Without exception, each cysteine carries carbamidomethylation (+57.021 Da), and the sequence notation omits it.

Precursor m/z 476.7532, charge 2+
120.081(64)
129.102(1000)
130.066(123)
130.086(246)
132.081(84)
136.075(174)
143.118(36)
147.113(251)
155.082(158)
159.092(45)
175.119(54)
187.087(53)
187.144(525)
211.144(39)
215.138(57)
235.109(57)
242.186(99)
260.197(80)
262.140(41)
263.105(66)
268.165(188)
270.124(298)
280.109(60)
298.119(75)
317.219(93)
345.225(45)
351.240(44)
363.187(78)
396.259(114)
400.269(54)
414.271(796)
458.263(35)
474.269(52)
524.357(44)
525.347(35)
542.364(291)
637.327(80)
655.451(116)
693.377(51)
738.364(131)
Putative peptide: TIDFLTDK
Probability: 98%
Calculated mass: 951.4913 Da
Error: +0.6 ppm
Explained intensity: 41%
Cleavages seen: 4 of 7
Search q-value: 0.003
From protein: Pro-epidermal growth factor (EGF, P01133)
Position in protein: 648-655
Organism: Homo sapiens
Residues whose order the peaks leave open: T1-I2, D3-L5
Annotation: 147.113 [y1] | 262.140 [y2] | 363.187 [y3] | 738.364 [y6] | 215.138 [b2] | 129.102 [y1-18] | 130.086 [y1-17] | 458.263 [y4-18] | 187.144 [a2] | 120.081 [Imm-F]

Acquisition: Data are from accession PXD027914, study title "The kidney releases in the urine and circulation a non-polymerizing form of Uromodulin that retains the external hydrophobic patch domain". The biological material was derived from Homo sapiens. Sample conditions: material: urine; method: Orbitrap Exploris 480, FAIMS 3 compensation voltages, 180 min gradient. Digestion of the proteins employed trypsin. Note that fragmentation was by HCD.